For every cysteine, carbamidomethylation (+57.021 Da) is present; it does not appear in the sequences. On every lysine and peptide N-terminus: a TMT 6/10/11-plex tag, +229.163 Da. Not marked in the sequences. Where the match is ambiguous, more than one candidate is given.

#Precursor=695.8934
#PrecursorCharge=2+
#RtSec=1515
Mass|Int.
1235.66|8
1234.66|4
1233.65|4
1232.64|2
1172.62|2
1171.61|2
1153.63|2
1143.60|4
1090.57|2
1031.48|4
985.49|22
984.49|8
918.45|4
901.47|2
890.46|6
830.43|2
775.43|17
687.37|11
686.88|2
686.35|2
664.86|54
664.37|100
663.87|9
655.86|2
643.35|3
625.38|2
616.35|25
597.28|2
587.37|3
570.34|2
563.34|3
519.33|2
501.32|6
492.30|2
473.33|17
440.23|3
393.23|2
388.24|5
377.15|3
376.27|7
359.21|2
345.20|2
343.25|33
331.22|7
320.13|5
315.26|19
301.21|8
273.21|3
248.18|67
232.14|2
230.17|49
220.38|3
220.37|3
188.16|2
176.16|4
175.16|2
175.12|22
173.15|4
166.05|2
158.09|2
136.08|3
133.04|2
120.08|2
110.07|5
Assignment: ASLN(+0.98)GMNPK
Probability correct: 99%
Other contenders: none close
Mods: deamidation on N4
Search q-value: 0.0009
Residues the ladder does not order: G5-M6
Fragment annotation:
cleaved tag: 230.17
a1: 273.21
b1: 301.21
y1: 376.27
b2: 388.24
y2: 473.33
b3: 501.32
y3-NH3: 570.34
y3: 587.37
b4: 616.35
precursor-H2O^2: 686.88
precursor-NH3^2: 687.37
y5: 775.43
y6: 890.46
b7: 918.45
y8: 1090.57

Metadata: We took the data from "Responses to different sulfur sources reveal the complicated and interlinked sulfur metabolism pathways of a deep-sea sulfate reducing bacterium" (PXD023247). Material from Oceanidesulfovibrio marinus was analysed. Sample details: run type: fraction series; strain: CS1; material: cells. The digest was prepared with trypsin. Acquired on Q Exactive Plus with HCD.